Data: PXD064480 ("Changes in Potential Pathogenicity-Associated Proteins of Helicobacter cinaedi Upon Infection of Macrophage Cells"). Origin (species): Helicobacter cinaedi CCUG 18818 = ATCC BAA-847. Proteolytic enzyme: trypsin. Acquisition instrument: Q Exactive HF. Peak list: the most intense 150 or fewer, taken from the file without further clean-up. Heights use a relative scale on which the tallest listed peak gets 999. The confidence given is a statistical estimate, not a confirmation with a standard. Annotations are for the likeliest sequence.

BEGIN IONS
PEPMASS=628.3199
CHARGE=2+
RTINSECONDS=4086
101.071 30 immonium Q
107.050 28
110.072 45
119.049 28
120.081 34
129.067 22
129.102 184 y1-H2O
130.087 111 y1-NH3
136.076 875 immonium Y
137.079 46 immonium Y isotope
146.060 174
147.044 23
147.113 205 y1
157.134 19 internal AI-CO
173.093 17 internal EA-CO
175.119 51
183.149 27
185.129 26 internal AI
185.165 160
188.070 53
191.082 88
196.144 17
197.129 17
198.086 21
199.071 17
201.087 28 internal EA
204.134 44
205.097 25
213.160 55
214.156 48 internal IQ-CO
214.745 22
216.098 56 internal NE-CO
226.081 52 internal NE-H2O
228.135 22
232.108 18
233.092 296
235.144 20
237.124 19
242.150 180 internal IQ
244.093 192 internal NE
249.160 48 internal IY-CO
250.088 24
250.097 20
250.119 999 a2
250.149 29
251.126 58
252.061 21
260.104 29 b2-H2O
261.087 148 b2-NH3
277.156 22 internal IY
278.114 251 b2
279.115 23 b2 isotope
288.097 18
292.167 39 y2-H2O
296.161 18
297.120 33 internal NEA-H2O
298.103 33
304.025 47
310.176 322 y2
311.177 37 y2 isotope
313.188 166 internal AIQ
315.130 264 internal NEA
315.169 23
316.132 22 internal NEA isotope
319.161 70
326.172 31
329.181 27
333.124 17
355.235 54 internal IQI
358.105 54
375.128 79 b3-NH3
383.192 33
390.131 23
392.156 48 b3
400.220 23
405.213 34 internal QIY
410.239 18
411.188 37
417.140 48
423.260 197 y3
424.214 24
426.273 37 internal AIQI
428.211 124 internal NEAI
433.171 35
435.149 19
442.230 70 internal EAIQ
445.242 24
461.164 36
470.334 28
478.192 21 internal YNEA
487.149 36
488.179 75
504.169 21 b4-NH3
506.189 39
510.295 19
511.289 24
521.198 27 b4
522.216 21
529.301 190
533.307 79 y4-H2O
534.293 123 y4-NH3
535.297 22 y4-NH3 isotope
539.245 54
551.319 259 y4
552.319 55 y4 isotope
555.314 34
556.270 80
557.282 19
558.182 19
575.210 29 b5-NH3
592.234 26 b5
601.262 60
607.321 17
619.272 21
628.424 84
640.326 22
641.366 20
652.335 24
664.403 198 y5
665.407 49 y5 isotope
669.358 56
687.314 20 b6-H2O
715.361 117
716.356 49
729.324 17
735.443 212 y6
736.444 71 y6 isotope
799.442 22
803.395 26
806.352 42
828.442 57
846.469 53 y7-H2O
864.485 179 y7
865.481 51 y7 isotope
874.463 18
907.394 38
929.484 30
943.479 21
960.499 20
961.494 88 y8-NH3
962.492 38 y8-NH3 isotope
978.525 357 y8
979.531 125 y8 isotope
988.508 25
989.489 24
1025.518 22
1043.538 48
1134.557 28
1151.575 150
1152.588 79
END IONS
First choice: NYNEAIQIYK
Certainty: secure, 99%
Other candidates: none close
PTMs: none
Elemental formula: C57H86N14O18
Precursor error: +0.6 ppm
Matched intensity: 65%
Bond coverage: 8 of 9
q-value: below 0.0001